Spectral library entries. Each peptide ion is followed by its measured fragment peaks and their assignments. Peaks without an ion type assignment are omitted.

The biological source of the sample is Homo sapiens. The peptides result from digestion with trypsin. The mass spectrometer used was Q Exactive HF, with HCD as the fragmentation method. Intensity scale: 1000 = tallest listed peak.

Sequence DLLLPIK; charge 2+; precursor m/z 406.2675
<peaks>
#1 mz 70.066 intensity 63 immonium P
#2 mz 84.081 intensity 28 immonium K-NH3
#3 mz 86.097 intensity 358 immonium L/I
#4 mz 88.040 intensity 28 a1
#5 mz 129.102 intensity 39 y1-H2O
#6 mz 130.086 intensity 39 y1-NH3
#7 mz 147.113 intensity 159 y1
#8 mz 183.149 intensity 143 internal-LP-CO
#9 mz 199.180 intensity 51 internal-LL-CO
#10 mz 201.123 intensity 1000 a2
#11 mz 211.144 intensity 139 internal-LP
#12 mz 227.174 intensity 39 internal-LL
#13 mz 229.118 intensity 182 b2
#14 mz 260.197 intensity 42 y2
#15 mz 324.228 intensity 38 internal-LLP
#16 mz 342.203 intensity 25 b3
#17 mz 357.249 intensity 508 y3
#18 mz 470.333 intensity 112 y4
#19 mz 583.417 intensity 104 y5
</peaks>
Confidence: good